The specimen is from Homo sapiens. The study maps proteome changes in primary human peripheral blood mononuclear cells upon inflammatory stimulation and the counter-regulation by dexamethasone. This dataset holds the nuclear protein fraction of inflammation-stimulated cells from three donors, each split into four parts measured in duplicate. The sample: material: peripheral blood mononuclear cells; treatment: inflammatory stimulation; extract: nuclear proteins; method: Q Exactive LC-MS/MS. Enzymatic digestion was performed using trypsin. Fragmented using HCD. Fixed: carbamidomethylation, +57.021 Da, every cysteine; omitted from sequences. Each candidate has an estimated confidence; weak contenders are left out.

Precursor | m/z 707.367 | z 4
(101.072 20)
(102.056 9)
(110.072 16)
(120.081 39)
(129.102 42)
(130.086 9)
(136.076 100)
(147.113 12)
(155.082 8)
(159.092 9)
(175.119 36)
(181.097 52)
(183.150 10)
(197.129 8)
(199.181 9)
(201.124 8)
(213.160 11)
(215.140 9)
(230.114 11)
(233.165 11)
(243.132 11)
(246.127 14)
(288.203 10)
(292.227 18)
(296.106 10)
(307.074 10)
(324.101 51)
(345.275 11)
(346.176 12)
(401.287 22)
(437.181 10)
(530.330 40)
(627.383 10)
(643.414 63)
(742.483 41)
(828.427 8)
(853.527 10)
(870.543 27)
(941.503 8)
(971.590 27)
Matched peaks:
- 175.119: y1 +R
- 288.203: y2 +L
- 401.287: y3 +L
- 530.330: y4 +E
- 643.414: y5 +L
- 742.483: y6 +V
- 870.543: y7 +Q
- 971.590: y8 +T
- 324.101: b2 +YC
- 437.181: b3 +I
- 296.106: a2
- 197.129: internal-IT-H2O
- 213.160: internal-VL
- 215.140: internal-IT
- 230.114: internal-TQ
- 243.132: internal-LE
- 101.072: imm Q
- 102.056: imm E
- 120.081: imm F
- 136.076: imm Y
Hits:
- YCIFNNKTNSKDEQITQVLELLR, probability 0.90
Formula: C123H200N34O40S | Calculated monoisotopic mass: 2825.4382 Da | Share of listed intensity explained: 66% | Bond coverage: 10 of 22 | Protein match: GTPase IMAP family member 8 (GIMAP8, Q8ND71) | Taxon: Homo sapiens | Stretches of unproven order: Y1-C2, F4-I15